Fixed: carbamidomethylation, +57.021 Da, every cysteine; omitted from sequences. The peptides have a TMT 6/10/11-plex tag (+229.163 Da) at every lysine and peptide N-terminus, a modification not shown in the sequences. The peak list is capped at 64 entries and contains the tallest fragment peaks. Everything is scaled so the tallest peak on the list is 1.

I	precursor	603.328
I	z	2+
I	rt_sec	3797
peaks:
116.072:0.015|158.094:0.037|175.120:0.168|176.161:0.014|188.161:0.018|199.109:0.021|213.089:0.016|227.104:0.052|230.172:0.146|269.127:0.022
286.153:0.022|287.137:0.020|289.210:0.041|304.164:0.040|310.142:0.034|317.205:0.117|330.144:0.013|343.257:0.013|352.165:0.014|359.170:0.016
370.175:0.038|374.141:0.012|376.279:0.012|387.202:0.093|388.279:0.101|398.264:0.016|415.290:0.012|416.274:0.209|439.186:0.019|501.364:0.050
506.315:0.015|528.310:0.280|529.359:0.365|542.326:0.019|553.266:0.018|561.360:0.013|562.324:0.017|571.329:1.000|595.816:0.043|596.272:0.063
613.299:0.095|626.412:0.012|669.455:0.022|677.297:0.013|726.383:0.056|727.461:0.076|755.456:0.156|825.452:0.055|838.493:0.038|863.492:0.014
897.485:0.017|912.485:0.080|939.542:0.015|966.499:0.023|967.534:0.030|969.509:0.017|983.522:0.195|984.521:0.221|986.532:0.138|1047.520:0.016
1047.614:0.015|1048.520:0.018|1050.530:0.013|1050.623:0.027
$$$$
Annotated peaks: 158.094: y1-NH3, 175.120: y1, 230.172: cleaved tag, 286.153: y2-H2O, 287.137: y2-NH3, 289.210: a1, 304.164: y2, 317.205: b1, 330.144: y5-H2O(2+), 374.141: PEM[Oxidation] internal, 387.202: y3-CH4SO, 388.279: a2, 398.264: b2-H2O, 416.274: b2, 501.364: a3, 529.359: b3, 571.329: parent-CH4SO(2+), 613.299: y5-CH4SO, 626.412: b4, 677.297: y5, 726.383: y6-CH4SO, 727.461: a5, 755.456: b5, 825.452: y7-CH4SO, 838.493: b6-CH4SO, 967.534: b7-CH4SO
Peptide call: SVLPEM[Oxidation]ER, 0.99
PTMs: oxidation on M6
Chemical formula: C48[13C]4H89N12[15N]O17S
Share of listed intensity explained: 65%
Protein match: Peptidase U32 (Dhaf_0229, B8G0M8)
Residues: 114-121
Measured neutral mass: 1204.641 Da

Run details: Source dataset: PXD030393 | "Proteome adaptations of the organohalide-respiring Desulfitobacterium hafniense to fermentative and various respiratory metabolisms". Organism: Desulfitobacterium hafniense DCB-2. The digest was prepared with trypsin. The mass spectrometer used was Orbitrap Fusion Lumos, with HCD as the fragmentation method.